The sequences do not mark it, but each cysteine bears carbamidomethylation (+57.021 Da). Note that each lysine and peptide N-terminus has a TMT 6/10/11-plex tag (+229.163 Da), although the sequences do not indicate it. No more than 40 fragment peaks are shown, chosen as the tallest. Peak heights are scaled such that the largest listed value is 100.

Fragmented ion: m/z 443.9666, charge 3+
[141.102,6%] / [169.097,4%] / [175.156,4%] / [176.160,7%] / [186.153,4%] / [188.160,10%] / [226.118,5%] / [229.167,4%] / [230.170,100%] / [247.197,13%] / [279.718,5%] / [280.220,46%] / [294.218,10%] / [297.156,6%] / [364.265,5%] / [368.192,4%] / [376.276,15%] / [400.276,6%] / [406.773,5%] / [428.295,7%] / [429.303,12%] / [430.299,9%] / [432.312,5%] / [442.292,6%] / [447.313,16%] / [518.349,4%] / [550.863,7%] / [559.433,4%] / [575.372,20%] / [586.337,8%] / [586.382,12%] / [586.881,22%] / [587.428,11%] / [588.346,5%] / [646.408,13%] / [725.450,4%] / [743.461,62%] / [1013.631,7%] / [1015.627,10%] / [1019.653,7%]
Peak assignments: 376.276: y1 +K; 447.313: y2 +A; 518.349: y3 +A; 575.372: y4 +G; 646.408: y5 +A; 743.461: y6 +P; 587.428: b1 +K; 294.218: b1^2; 406.773: b4^2 +PAG; 442.292: b5^2 +A; 429.303: y2-H2O; 559.433: a1; 226.118: int. PAG; 297.156: int. PAGA; 368.192: int. PAGAA; 230.170: intact tag
Call: KPAGAAK
Certainty: 0.99
Modifications: only the fixed ones; Formula: C52[13C]12H111N12[15N]3O14; Error: +2.3 ppm; Intensity explained: 58%; Bond coverage: 6 of 6; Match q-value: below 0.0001

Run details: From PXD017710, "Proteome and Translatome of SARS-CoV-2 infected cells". This one is from Homo sapiens. Recorded for this sample: run type: fraction series; material: cells; fraction: 7. Protein digestion was performed with trypsin. Mass spectrometer: Q Exactive HF. Fragmentation method: HCD.